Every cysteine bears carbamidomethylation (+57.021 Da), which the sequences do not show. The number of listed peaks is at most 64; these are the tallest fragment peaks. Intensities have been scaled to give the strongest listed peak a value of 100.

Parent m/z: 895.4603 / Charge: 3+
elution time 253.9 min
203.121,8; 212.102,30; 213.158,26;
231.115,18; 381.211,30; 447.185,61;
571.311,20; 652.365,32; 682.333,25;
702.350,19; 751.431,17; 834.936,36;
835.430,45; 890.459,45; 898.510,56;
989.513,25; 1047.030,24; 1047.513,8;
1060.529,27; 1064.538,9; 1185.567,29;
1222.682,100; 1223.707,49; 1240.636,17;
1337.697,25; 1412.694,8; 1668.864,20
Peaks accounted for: 1222.682 y11; 447.185 internal PSFD; 898.510 y8; 835.430 y15^2 isotope; 890.459 y16-NH3^2; 834.936 y15^2; 652.365 y6; 381.211 y3; 212.102 internal PN; 213.158 internal VL; 1337.697 y12; 571.311 b6; 1668.864 y15; 702.350 b7; 231.115 internal MV; 751.431 y7; 203.121 internal MV-CO
Assignment: TGEVLAMVSQPSFDPNLFVTGISFK - 0.90
Mass error: +0.9 ppm; Share of listed intensity explained: 73%; Bond coverage: 9 of 24; From protein: Peptidoglycan D,D-transpeptidase MrdA (mrdA-II, Q88DL8); Location: 277-301; Neutral mass: 2683.359 Da; Order taken from the database: T1-A6, V8-Q10, P11-F13, P15-L17, T20-I22, S23-K25

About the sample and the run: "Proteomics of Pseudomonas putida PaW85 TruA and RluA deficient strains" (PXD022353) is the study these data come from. This sample is of Pseudomonas putida KT2440 origin. Experimental condition: strain: PaW85 (KT2440 isogenic); material: whole cells; genotype: wild type; medium: M9 glucose + casamino acids; time: mid-log phase. Protease used: trypsin. Mass spectrometer used: LTQ Orbitrap XL.